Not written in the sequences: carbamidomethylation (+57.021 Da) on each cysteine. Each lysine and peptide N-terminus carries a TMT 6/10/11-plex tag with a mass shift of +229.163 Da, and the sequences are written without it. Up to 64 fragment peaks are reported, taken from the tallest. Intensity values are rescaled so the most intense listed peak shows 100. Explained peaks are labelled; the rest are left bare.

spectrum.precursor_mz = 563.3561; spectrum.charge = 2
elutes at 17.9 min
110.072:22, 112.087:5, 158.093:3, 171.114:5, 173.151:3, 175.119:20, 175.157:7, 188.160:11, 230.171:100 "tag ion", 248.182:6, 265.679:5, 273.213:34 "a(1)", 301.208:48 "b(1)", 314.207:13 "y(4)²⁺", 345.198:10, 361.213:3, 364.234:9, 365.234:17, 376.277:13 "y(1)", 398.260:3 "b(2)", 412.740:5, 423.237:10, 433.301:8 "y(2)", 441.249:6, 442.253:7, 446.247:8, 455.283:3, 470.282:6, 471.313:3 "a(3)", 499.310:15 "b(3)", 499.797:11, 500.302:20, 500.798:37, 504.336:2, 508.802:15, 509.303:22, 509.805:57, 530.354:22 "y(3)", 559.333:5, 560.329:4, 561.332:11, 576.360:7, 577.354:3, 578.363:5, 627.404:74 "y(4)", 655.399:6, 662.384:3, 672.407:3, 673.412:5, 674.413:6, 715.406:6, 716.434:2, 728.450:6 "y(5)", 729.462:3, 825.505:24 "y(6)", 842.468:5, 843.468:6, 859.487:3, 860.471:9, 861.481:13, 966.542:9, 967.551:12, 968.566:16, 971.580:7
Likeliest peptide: APTPPGK
Estimated probability: 99%
Mods: only the fixed ones
Chemical formula: C46[13C]8H90N10[15N]2O13
Theoretical neutral mass: 1124.6959 Da
Error: +1.5 ppm
Matched intensity: 43%
Bonds covered: 6 of 6
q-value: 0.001
Measured neutral mass: 1124.698 Da
Residues the ladder does not order: none

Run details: The analysed material came from Homo sapiens. Quantitative proteomics comparing synovial tissue from rheumatoid arthritis and osteoarthritis patients undergoing joint replacement. Patient samples were pooled into three groups per disease, TMT-labelled, combined into one multiplex and fractionated by high pH reversed phase; each run is one fraction of the mixed sample. Experimental condition: run type: fraction series; material: synovial tissue; mixed groups: rheumatoid arthritis pools and osteoarthritis pools; extract: high pH reversed-phase peptide fraction. Protein cleavage by trypsin. Recorded with HCD fragmentation (instrument: Q Exactive).